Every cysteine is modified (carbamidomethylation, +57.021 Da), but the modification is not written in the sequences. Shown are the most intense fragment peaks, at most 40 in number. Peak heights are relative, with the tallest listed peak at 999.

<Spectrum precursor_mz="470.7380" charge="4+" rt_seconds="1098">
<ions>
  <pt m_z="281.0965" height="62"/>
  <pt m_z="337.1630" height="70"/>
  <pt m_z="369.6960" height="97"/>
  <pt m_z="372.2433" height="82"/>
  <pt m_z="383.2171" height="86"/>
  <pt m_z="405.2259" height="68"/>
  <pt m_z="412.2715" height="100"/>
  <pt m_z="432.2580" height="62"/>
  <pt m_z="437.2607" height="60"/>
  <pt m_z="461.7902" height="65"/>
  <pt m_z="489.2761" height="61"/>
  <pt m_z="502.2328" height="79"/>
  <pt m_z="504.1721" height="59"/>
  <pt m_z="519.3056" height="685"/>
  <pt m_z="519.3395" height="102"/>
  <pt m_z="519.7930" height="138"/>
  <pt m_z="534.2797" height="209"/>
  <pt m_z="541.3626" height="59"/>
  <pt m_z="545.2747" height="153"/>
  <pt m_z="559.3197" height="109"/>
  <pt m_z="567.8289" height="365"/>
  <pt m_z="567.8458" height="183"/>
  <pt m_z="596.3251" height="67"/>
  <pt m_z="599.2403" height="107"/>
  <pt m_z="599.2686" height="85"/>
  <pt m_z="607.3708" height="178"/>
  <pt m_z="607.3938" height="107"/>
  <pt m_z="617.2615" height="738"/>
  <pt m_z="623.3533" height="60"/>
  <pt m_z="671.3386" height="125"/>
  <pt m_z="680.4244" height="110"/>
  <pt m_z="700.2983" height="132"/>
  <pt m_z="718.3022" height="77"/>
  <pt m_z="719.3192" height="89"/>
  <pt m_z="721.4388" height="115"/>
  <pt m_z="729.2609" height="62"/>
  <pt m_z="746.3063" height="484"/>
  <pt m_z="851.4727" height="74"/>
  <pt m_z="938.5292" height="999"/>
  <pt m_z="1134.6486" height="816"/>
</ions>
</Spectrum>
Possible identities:
- ERESDEPVAENPRVPR (90%)
Modifications: none
Theoretical neutral mass: 1878.9184 Da
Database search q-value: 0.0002
Neutral mass: 1878.923 Da
Stretches of unproven order: E1-S4, A9-R16
Ions assigned: {"y8": 938.53, "y9^2+": 519.31, "y10": 1134.65, "y10^2+": 567.83, "b4": 502.23, "b5": 617.26, "b6": 746.31, "y5-17": 607.37, "y10-17^2+": 559.32, "y11-18^2+": 623.35}

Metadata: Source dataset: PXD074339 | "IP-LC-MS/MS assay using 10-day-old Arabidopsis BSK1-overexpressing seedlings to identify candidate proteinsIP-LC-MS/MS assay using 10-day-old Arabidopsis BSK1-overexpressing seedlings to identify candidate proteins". The specimen is from Arabidopsis thaliana. Sample conditions: material: seedlings; time: 10 days; extract: anti-GFP immunoprecipitation. Proteins were proteolysed with trypsin. How were the spectra acquired? On timsTOF Pro, using CID.